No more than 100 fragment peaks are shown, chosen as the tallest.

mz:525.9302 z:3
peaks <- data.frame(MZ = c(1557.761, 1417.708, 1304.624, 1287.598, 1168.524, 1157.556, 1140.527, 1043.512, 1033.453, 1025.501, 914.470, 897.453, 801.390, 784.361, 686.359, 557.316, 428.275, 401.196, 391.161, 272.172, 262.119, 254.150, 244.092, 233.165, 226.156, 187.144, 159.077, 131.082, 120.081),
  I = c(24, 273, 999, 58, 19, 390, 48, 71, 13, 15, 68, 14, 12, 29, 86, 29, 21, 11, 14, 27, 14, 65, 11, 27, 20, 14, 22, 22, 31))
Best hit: GTIFNELDEERPR - 0.99
Chemical formula: C67H106N20O24 | Mass error: -0.1 ppm | Share of listed intensity explained: 95% | Bond coverage: 9 of 12 | Order taken from the database: G1-T2, I3-F4, P12-R13
Fragment ions: imm F (120.081), a2 (131.082), b2 (159.077), internal-NE (244.092), b3-H2O (254.150), internal-FN (262.119), y2 (272.172), internal-FNE (391.161), y6++ (401.196), y3 (428.275), y4 (557.316), y5 (686.359), y6-NH3 (784.361), y6 (801.390), y7 (914.470), y8-H2O (1025.501), y8 (1043.512), y9-NH3 (1140.527), y9 (1157.556), b11-NH3 (1287.598), b11 (1304.624), y11 (1417.708)

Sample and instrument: Species in the dataset: Spodoptera frugiperda and Trichoplusia ni. Conditions of this sample: strain: High Five; material: cells; extract: tryptic peptides, high pH reversed-phase prefractionated; method: MaxQuant Andromeda peak list, HCD FTMS. Protease: trypsin. Multiply charged fragments may be listed at their singly charged m/z, since the data were charge-deconvoluted.